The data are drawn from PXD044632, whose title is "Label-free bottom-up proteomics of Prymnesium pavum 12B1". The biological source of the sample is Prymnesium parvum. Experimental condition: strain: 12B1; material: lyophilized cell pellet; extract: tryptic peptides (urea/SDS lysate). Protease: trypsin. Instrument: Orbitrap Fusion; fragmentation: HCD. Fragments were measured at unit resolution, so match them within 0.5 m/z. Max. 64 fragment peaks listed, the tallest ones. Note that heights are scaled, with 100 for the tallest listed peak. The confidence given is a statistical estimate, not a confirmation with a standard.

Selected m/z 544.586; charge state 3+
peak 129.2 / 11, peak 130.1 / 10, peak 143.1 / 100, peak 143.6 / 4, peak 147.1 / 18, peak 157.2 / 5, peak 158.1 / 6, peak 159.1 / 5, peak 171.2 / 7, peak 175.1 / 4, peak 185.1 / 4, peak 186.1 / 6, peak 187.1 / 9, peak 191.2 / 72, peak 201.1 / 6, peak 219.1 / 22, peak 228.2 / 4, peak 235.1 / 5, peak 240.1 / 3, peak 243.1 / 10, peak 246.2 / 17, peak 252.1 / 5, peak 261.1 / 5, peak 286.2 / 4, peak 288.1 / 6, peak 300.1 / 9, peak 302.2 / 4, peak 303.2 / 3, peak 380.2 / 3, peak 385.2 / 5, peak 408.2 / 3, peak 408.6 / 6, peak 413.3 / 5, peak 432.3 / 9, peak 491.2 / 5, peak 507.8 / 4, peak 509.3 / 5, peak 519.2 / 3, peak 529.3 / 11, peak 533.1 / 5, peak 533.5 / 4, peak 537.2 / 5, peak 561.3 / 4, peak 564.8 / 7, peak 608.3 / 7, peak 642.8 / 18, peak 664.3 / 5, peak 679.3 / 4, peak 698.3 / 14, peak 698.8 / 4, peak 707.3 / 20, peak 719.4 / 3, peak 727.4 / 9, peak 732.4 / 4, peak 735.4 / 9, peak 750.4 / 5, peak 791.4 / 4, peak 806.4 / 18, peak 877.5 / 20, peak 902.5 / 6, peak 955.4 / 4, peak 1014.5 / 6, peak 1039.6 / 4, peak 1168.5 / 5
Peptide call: SMEGVNHAAAMTGEVK
Assignment confidence: 99%
Formula: C66H110N20O24S2 | Calculated monoisotopic mass: 1630.7443 Da | Share of listed intensity explained: 45% | Cleavages seen: 11 of 15 | Taxon: Prymnesium parvum | Measured neutral mass: 1630.736 Da | Specificity: one end was not made by the enzyme
Interpreted peaks:
191.2: a2
219.1: b2
707.3: y14^2+
877.5: y9
147.1: y1
642.8: y13^2+
806.4: y8
246.2: y2
698.3: y14-H2O^2+
432.3: y4
727.4: a7
735.4: y7
564.8: y11^2+
1014.5: y10
201.1: b2-H2O
664.3: y6
507.8: y10^2+
228.2: y2-H2O